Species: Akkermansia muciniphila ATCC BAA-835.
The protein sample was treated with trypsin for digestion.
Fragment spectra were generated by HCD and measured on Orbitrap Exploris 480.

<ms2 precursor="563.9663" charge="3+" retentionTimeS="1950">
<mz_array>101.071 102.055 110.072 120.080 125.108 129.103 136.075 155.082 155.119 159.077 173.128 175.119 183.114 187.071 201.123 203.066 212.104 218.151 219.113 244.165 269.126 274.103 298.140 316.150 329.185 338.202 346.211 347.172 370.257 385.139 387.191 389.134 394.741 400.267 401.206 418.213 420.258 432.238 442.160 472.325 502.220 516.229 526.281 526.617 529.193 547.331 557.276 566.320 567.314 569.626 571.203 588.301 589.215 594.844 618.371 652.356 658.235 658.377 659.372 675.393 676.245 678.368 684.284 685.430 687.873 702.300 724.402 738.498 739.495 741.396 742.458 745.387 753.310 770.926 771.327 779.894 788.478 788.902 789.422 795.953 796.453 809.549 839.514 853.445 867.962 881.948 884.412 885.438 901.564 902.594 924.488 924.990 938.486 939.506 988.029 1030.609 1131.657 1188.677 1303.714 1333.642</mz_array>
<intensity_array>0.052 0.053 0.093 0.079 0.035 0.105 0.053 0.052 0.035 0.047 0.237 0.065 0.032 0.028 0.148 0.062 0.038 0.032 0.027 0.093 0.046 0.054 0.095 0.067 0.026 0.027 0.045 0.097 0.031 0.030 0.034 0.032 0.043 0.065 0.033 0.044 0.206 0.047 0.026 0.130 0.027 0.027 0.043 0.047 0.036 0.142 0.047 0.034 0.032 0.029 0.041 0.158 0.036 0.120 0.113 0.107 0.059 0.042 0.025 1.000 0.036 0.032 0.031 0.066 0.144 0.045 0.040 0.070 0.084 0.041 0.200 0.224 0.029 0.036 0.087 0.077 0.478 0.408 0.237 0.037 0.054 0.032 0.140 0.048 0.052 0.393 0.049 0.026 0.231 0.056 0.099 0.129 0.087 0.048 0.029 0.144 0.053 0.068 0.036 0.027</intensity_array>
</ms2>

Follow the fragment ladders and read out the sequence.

Precursor at m/z 563.9663 and 3+, hence neutral mass 1688.877 Da.

y series, reading in from the C-terminus, initial value water plus a proton (19.018):
y2 244.165: +225.147 = maybe K + P; order not shown
y3 400.267: +156.102 = R
y4 547.331: +147.064 = F
y5 618.371: +71.040 = A
y6 675.393: +57.022 = G
y7 788.478: +113.085 = L/I
y8 901.564: +113.086 = L/I
y9 1030.609: +129.045 = E
y10 1131.657: +101.048 = T
y11 1188.677: +57.020 = G
y12 1303.714: +115.037 = D
Between the last y ion and the whole peptide (MH+): 386.17 = an open gap

b series, read from the N-terminus, starting from a proton (1.007):
b2 201.123: +200.116 = maybe L/I + S, or T + V; order not shown
b3 316.150: +115.027 = D
b4 387.191: +71.041 = A
b5 502.220: +115.029 = D

Sequence with mass gaps: <gap 200.116>DADGTELLGAFR<gap 225.147>. Mass does not tell L from I, so L stands for either.

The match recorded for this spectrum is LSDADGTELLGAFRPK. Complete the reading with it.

Gap 200.116 -> LS (200.116)
Gap 225.147 -> PK (225.148)
Calculated mass 1688.873 Da; observed 1688.877 Da.

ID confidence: 0.99
Annotated peaks: E immonium 102.055 | F immonium 120.080 | y1-H2O 129.103 | internal GT 159.077 | a2 173.128 | b2-H2O 183.114 | internal DA 187.071 | b2 201.123 | internal SD 203.066 | internal AF 219.113 | y2 244.165 | internal SDA 274.103 | b3-H2O 298.140 | b3 316.150 | y6(2+) 338.202 | b4 387.191 | internal SDAD 389.134 | y7(2+) 394.741 | y3 400.267 | internal GTEL 401.206 | internal GAFR 432.238 | b5 502.220 | y4 547.331 | y10(2+) 566.320 | y11(2+) 594.844 | y5 618.371 | y12(2+) 652.356 | y6-NH3 658.377 | y6 675.393 | y13(2+) 687.873 | y14(2+) 745.387 | b8-H2O 771.327 | y15-H2O(2+) 779.894 | y7 788.478 | y15(2+) 788.902 | b9-H2O 884.412 | y8 901.564 | y9 1030.609 | y10 1131.657 | y11 1188.677 | y12 1303.714